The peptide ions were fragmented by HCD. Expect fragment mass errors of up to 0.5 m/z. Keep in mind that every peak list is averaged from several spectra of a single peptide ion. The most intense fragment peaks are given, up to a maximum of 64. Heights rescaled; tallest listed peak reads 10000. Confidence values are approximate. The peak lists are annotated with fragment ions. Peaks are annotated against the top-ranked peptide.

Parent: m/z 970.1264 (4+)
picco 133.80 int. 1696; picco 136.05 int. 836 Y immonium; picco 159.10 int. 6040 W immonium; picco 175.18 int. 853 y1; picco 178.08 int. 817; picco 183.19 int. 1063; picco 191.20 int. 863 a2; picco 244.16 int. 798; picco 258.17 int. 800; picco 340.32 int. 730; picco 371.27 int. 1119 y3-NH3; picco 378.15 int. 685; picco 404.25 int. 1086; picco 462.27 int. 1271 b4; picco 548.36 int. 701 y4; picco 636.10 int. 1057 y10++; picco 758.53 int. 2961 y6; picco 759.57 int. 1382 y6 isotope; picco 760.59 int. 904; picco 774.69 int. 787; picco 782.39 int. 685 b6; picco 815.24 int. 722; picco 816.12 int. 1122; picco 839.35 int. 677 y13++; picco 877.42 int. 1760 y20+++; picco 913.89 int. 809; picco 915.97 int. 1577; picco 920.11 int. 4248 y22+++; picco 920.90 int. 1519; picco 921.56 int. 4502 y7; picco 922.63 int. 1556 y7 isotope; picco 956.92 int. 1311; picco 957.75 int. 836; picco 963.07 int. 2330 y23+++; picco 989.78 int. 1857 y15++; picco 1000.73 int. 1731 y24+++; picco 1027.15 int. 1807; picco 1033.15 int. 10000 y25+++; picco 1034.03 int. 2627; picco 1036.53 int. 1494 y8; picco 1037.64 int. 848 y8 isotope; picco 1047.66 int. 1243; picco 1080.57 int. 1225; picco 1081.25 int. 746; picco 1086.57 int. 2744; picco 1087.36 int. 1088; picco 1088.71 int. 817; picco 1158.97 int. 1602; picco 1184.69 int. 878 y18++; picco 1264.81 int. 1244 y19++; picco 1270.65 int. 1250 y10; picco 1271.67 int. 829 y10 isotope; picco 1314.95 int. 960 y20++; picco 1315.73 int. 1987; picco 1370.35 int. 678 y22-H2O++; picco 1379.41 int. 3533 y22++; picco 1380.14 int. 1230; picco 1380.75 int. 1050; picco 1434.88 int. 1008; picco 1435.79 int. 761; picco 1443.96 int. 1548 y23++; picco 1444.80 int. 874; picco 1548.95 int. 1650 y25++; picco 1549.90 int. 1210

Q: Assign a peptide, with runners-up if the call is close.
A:
1. FAWGC[+57.0215]C[+57.0215]PLEGATC[+57.0215]C[+57.0215]DDHYSC[+57.0215]C[+57.0215]PHDYPIC[+57.0215]NVR | 0.99

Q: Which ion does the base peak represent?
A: The ion y25+++ accounts for m/z 1033.15: the last 25 residues (PLEGATCCDDHYSCCPHDYPICNVR), charge 3+.

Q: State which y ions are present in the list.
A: y1, y4, y6, y7, y8, y10, y13, y15, y18, y19, y20, y22, y23, y24 and y25.

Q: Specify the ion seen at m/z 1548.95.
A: The identity of the m/z 1548.95 peak is y25++: the last 25 residues (PLEGATCCDDHYSCCPHDYPICNVR), charge 2+.

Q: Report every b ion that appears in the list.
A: b4 and b6.